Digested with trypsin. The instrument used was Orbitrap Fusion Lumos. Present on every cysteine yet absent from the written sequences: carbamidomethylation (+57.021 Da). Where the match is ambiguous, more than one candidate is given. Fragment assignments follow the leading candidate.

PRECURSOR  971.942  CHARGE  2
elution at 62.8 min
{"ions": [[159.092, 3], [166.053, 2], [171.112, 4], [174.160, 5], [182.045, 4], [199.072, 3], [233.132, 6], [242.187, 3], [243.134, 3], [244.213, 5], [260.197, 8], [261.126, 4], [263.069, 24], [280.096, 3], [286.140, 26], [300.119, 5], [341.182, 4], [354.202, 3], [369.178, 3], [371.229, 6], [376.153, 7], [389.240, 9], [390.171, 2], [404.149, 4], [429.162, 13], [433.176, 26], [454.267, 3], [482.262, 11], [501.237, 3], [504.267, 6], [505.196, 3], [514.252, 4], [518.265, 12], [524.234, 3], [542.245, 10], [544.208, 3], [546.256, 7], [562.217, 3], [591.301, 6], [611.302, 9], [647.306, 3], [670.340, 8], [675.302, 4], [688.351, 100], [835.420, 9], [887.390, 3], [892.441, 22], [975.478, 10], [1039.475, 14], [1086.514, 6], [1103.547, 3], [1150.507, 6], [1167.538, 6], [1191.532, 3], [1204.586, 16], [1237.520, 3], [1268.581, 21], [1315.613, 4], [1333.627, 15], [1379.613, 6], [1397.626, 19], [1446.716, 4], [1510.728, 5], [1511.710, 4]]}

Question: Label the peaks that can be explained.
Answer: 260.20 [y2 +LK], 389.24 [y3 +E], 504.27 [y4 +D], 591.30 [y5 +S], 688.35 [y6 +P], 835.42 [y7 +F], 892.44 [y8 +G], 1039.48 [y9 +M[+15.9949]], 1167.54 [y10 +Q], 1268.58 [y11 +T], 1397.63 [y12 +E], 171.11 [b2 +GL], 286.14 [b3 +D], 433.18 [b4 +M[+15.9949]], 546.26 [b5 +I], 675.30 [b6 +E], 242.19 [y2-H2O], 371.23 [y3-H2O], 670.34 [y6-H2O], 975.48 [y9-CH4SO], 1150.51 [y10-NH3], 1204.59 [y11-CH4SO], 1333.63 [y12-CH4SO], 1379.61 [y12-H2O], 1446.72 [y13-CH4SO], 369.18 [b4-CH4SO], 482.26 [b5-CH4SO], 611.30 [b6-CH4SO], 887.39 [b8-NH3], 1191.53 [b11-CH4SO], 1237.52 [b11-H2O], 518.27 [a5], 647.31 [a6], 233.13 [internal M[+15.9949]I-CO], 243.13 [internal IE], 261.13 [internal M[+15.9949]I], 263.07 [internal DM[+15.9949]], 300.12 [internal PSD], 376.15 [internal LDM[+15.9949]], 390.17 [internal M[+15.9949]IE], 429.16 [internal PSDE], 505.20 [internal DM[+15.9949]IE], 542.25 [internal PSDEL]

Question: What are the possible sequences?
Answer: GLDM[+15.9949]IETQM[+15.9949]GFPSDELK 0.99

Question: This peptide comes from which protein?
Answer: Type A flavoprotein, putative (EHI_096710, B1N2F9), residues 213 to 229.